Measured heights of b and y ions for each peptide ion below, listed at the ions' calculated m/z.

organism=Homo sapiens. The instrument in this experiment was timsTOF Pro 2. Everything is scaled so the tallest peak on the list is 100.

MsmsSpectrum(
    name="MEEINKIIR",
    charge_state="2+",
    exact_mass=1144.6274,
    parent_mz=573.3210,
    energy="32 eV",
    peakList=[(261.090, 100, "b2"), (288.203, 46, "y2"), (390.133, 64, "b3"), (401.287, 34, "y3"), (529.382, 38, "y4"), (643.425, 55, "y5"), (745.355, 19, "b6"), (756.509, 64, "y6"), (858.439, 10, "b7"), (885.552, 59, "y7"), (1014.594, 16, "y8")]
)

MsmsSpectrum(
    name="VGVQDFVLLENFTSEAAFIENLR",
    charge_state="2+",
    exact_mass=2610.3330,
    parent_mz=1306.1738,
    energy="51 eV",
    peakList=[(402.246, 98, "y3"), (531.289, 52, "y4"), (644.373, 81, "y5"), (745.388, 46, "b7"), (791.441, 50, "y6"), (858.472, 39, "b8"), (862.478, 20, "y7"), (933.515, 100, "y8"), (971.556, 43, "b9"), (1100.599, 41, "b10"), (1149.590, 94, "y10"), (1214.642, 48, "b11"), (1250.638, 20, "y11"), (1361.710, 94, "b12"), (1511.749, 20, "y13"), (1640.792, 61, "y14")]
)

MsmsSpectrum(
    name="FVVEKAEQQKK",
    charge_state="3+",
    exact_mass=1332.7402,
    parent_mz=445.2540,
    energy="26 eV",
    peakList=[(247.144, 5, "b2"), (275.208, 15, "y2"), (403.266, 25, "y3"), (430.253, 84, "y7++"), (494.775, 100, "y8++"), (531.325, 12, "y4"), (544.309, 96, "y9++"), (593.843, 24, "y10++"), (660.367, 55, "y5"), (731.405, 69, "y6"), (859.500, 23, "y7"), (988.542, 57, "y8")]
)

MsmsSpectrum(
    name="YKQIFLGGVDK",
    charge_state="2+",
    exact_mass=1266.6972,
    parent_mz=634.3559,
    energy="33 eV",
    peakList=[(292.166, 46, "b2"), (418.230, 19, "y4"), (420.224, 61, "b3"), (475.251, 20, "y5"), (588.335, 24, "y6"), (735.404, 41, "y7"), (848.488, 46, "y8"), (976.546, 100, "y9"), (1104.641, 43, "y10")]
)

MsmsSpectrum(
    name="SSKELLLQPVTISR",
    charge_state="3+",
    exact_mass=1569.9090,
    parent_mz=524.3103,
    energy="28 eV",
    peakList=[(262.151, 26, "y2"), (336.706, 53, "y6++"), (375.235, 46, "y3"), (432.209, 38, "b4"), (457.277, 27, "y8++"), (476.283, 63, "y4"), (545.293, 23, "b5"), (575.351, 50, "y5"), (655.390, 34, "b12++"), (658.377, 50, "b6"), (672.404, 100, "y6"), (771.461, 37, "b7"), (899.520, 20, "b8"), (913.547, 9, "y8"), (1095.641, 26, "b10")]
)

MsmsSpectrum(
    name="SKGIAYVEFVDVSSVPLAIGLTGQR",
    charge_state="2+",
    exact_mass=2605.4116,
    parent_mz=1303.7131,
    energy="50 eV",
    peakList=[(631.352, 60, "y6"), (719.409, 28, "b7"), (744.436, 100, "y7"), (815.473, 23, "y8"), (1025.610, 58, "y10"), (1094.588, 47, "b10"), (1298.743, 53, "y13"), (1308.683, 23, "b12"), (1397.811, 26, "y14")]
)